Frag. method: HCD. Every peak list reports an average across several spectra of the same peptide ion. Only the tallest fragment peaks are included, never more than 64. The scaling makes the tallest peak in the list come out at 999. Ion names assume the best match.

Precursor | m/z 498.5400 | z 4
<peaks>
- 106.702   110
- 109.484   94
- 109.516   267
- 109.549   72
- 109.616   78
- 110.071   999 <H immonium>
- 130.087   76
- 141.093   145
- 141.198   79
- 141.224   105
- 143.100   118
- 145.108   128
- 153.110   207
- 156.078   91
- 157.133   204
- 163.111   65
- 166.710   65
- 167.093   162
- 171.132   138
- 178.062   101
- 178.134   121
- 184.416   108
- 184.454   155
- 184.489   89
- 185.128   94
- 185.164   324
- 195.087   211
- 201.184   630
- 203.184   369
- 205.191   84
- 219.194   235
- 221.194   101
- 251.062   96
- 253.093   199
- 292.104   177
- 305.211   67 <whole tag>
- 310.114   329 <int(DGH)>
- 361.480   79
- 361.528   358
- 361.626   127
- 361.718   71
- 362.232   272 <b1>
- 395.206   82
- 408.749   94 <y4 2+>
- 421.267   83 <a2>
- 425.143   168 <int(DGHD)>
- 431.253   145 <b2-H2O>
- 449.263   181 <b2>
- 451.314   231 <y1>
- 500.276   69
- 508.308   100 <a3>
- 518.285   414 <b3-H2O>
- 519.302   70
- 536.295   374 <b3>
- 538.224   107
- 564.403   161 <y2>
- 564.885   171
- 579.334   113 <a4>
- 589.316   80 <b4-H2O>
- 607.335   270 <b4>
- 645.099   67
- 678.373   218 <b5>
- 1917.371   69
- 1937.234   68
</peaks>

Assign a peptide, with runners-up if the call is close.
(itraq8)-GSSAALVLDGHDLK(itraq8)
Probability correct: 99%
Next best: none in contention

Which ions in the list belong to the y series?
y1, y2 and y4.

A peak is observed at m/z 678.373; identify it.
The ion b5 gives the peak at m/z 678.373; it corresponds to the first 5 residues (GSSAA), charge 1+.

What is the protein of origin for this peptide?
Puromycin-sensitive aminopeptidase (MPA1, Q8H0S9), residues 47 to 60.